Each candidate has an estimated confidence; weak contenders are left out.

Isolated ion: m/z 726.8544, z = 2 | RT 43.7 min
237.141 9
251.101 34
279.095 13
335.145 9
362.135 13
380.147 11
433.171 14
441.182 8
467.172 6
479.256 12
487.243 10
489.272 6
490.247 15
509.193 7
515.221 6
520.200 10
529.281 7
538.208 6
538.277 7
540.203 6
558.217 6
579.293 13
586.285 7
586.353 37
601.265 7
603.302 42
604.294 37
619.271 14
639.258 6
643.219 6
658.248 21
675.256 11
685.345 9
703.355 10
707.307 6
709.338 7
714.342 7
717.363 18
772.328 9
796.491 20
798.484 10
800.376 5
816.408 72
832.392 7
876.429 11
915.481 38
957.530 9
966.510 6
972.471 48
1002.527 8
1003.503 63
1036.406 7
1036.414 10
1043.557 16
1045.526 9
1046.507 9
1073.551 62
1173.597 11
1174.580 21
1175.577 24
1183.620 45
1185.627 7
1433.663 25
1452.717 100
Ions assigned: 251.10 a2, 279.10 b2, 362.14 b3-H2O, 380.15 b3, 433.17 b4-H2O, 489.27 y4, 520.20 b5-H2O, 538.21 b5, 579.29 y11-NH3++, 586.29 y5-NH3, 603.30 y5, 619.27 b6-H2O, 685.35 y6-NH3, 816.41 y7, 832.39 b8-H2O, 915.48 y8, 1002.53 y9, 1073.55 y10, 1174.58 y11, 1175.58 y11 iso1
Ranking:
* DYTASVNVNNDLK, 99%
Mods: none
Error: +3.4 ppm
Explained intensity: 38%
Neutral mass: 1451.694 Da

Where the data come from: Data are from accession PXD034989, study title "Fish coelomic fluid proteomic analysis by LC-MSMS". The proteins had been digested by trypsin. Data acquired on timsTOF Pro.